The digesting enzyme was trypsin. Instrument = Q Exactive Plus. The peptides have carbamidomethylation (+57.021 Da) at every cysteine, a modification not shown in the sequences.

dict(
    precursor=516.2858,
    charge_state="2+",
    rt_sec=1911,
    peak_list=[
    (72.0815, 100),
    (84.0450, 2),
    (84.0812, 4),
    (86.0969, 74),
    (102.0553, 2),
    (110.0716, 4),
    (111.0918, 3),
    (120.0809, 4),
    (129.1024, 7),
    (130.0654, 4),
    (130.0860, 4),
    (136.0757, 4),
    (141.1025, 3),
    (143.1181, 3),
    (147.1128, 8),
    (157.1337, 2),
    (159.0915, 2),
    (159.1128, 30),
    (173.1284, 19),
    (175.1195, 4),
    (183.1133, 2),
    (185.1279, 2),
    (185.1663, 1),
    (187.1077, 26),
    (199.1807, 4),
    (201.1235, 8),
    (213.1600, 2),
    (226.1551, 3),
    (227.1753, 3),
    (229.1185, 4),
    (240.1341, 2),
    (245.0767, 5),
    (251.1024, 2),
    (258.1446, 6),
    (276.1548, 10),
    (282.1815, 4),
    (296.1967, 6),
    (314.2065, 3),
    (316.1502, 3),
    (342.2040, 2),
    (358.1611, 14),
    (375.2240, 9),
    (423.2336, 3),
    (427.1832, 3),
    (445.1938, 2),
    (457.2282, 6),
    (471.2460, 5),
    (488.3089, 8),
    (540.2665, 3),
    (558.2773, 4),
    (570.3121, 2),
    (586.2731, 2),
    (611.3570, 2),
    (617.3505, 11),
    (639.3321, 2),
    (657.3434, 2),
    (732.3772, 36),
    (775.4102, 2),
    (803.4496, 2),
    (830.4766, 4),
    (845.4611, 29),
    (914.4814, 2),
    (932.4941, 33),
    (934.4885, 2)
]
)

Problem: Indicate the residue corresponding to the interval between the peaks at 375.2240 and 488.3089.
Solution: The peaks are 113.0849 apart, matching leucine or isoleucine (L/I) with residue mass 113.0841.

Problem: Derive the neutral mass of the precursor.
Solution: Applying (m/z − 1.00728) × 2 yields 1030.557 Da.

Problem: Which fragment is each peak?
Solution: 147.1128: y1 | 276.1548: y2 | 375.2240: y3 | 488.3089: y4 | 617.3505: y5 | 732.3772: y6 | 845.4611: y7 | 423.2336: y7 2+ | 932.4941: y8 | 187.1077: b2 | 657.3434: b6 | 129.1024: y1-H2O | 130.0860: y1-NH3 | 258.1446: y2-H2O | 914.4814: y8-H2O | 282.1815: b3-H2O | 639.3321: b6-H2O | 159.1128: a2 | 173.1284: internal-SI-CO | 183.1133: internal-SI-H2O | 185.1663: internal-LV-CO | 201.1235: internal-SI | 213.1600: internal-LV | 229.1185: internal-ID | 245.0767: internal-DE | 316.1502: internal-SID | 342.2040: internal-ELV | 358.1611: internal-IDE | 445.1938: internal-SIDE | 457.2282: internal-DELV | 471.2460: internal-IDEL | 72.0815: imm. V | 84.0450: imm. E-H2O | 84.0812: imm. K-NH3 | 86.0969: imm. L/I | 102.0553: imm. E

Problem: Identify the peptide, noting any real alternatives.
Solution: VSIDELVEK
Conf.: 0.99

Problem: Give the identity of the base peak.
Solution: The ion at m/z 72.0815 is imm. V, corresponding to the immonium ion of valine.

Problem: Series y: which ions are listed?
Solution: y1, y2, y3, y4, y5, y6, y7 and y8.

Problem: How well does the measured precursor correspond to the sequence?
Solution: The m/z should be 516.2846 in theory, so the error is +2.3 ppm.

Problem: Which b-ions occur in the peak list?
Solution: b2 and b6.